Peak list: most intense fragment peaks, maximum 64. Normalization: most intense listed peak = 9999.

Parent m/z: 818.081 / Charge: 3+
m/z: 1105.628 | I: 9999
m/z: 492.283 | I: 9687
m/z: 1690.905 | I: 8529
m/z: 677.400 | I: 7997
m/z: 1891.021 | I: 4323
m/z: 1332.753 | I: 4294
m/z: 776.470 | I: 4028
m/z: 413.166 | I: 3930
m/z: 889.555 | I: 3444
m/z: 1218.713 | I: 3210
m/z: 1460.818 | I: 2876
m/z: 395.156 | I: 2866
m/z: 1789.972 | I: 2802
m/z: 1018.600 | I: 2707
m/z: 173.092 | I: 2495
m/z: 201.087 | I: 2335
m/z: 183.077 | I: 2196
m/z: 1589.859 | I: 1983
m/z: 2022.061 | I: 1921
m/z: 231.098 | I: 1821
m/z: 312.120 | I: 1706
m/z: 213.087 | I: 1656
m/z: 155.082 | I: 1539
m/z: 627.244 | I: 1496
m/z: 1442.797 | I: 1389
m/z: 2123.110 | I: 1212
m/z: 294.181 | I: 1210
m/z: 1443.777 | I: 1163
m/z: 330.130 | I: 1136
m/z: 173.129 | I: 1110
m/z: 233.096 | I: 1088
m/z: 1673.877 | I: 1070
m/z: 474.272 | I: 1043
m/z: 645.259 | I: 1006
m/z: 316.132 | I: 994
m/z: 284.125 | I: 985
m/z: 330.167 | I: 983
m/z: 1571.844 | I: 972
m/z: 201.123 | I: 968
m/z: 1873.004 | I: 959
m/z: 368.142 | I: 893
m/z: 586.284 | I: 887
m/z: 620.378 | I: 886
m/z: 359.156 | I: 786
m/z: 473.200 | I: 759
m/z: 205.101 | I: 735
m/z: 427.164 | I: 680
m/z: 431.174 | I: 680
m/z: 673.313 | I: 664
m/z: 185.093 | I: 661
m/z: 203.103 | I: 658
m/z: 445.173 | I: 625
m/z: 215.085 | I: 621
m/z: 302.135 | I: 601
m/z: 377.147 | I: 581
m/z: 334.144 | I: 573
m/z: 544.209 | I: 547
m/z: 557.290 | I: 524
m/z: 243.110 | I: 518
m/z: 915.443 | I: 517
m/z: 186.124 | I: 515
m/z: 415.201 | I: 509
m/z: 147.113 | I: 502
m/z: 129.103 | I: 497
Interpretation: EAETMTVTEQNLSELVGKPTFK - 99%
Molecular formula: C106H174N26O38S
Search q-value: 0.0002
Source protein: Lon protease homolog, mitochondrial (LOC113493795, A0A7E5VH18)
Position in protein: 735-756
Organism: Trichoplusia ni
Precursor neutral mass: 2451.221 Da
Order taken from the database: E1-A2, P19-T20
Identified fragments:
m/z: 1105.628 | I: 9999 y_10
m/z: 492.283 | I: 9687 y_4
m/z: 1690.905 | I: 8529 y_15
m/z: 677.400 | I: 7997 y_6
m/z: 1891.021 | I: 4323 y_17
m/z: 1332.753 | I: 4294 y_12
m/z: 776.470 | I: 4028 y_7
m/z: 413.166 | I: 3930 b_4-H2O
m/z: 889.555 | I: 3444 y_8
m/z: 1218.713 | I: 3210 y_11
m/z: 1460.818 | I: 2876 y_13
m/z: 395.156 | I: 2866 unassigned
m/z: 1789.972 | I: 2802 y_16
m/z: 1018.600 | I: 2707 y_9
m/z: 173.092 | I: 2495 a_2
m/z: 201.087 | I: 2335 b_2
m/z: 183.077 | I: 2196 b_2-H2O
m/z: 1589.859 | I: 1983 y_14
m/z: 2022.061 | I: 1921 y_18
m/z: 231.098 | I: 1821 internal ET
m/z: 312.120 | I: 1706 b_3-H2O
m/z: 213.087 | I: 1656 internal ET-H2O
m/z: 155.082 | I: 1539 unassigned
m/z: 627.244 | I: 1496 unassigned
m/z: 1442.797 | I: 1389 y_13-H2O
m/z: 2123.110 | I: 1212 y_19
m/z: 294.181 | I: 1210 y_2
m/z: 1443.777 | I: 1163 y_13-NH3
m/z: 330.130 | I: 1136 b_3
m/z: 173.129 | I: 1110 internal TV-CO
m/z: 233.096 | I: 1088 internal TM
m/z: 1673.877 | I: 1070 y_15-NH3
m/z: 474.272 | I: 1043 y_4-H2O
m/z: 645.259 | I: 1006 b_6-H2O
m/z: 316.132 | I: 994 internal TMT-H2O
m/z: 284.125 | I: 985 unassigned
m/z: 330.167 | I: 983 internal VTE
m/z: 1571.844 | I: 972 y_14-H2O
m/z: 201.123 | I: 968 internal TV
m/z: 1873.004 | I: 959 y_17-H2O
m/z: 368.142 | I: 893 unassigned
m/z: 586.284 | I: 887 unassigned
m/z: 620.378 | I: 886 y_5
m/z: 359.156 | I: 786 internal TEQ
m/z: 473.200 | I: 759 internal TEQN
m/z: 205.101 | I: 735 internal TM-CO
m/z: 427.164 | I: 680 unassigned
m/z: 431.174 | I: 680 b_4
m/z: 673.313 | I: 664 unassigned
m/z: 185.093 | I: 661 unassigned
m/z: 203.103 | I: 658 internal ET-CO
m/z: 445.173 | I: 625 unassigned
m/z: 215.085 | I: 621 internal TM-H2O
m/z: 302.135 | I: 601 a_3
m/z: 377.147 | I: 581 unassigned
m/z: 334.144 | I: 573 internal TMT
m/z: 544.209 | I: 547 b_5-H2O
m/z: 557.290 | I: 524 unassigned
m/z: 243.110 | I: 518 internal QN
m/z: 915.443 | I: 517 unassigned
m/z: 186.124 | I: 515 internal GK
m/z: 415.201 | I: 509 unassigned
m/z: 147.113 | I: 502 y_1
m/z: 129.103 | I: 497 y_1-H2O

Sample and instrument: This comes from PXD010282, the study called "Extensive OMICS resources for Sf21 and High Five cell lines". Species in the dataset: Spodoptera frugiperda and Trichoplusia ni. Conditions of this sample: strain: High Five; material: cells; extract: tryptic peptides, high pH reversed-phase prefractionated; method: MaxQuant Andromeda peak list, HCD FTMS. Proteins were digested with trypsin. Note that fragments of known charge are reported as if singly charged.